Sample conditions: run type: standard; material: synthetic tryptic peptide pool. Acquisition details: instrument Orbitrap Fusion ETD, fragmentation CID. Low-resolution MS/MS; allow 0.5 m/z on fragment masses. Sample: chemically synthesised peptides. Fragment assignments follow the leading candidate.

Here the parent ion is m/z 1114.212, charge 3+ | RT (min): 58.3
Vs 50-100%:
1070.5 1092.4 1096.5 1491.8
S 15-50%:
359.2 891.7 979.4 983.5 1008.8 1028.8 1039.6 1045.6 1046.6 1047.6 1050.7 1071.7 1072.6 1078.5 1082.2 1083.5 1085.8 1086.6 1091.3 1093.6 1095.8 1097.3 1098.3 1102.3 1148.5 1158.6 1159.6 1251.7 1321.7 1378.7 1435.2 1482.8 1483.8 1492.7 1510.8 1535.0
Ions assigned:
359.2 y3
1045.6 y9
1158.6 y10
1321.7 y11
1092.4 b19²⁺
1378.7 b24²⁺
1435.2 b25²⁺
1491.8 b26²⁺
1535.0 b27²⁺
1482.8 b26-H2O²⁺
1148.5 b20²⁺ or y20²⁺
1046.6 y9 13C
Likeliest peptide: SEEC(cam)SQ(deam)KPVLFGEDPLDSYLNFQALISPR, likely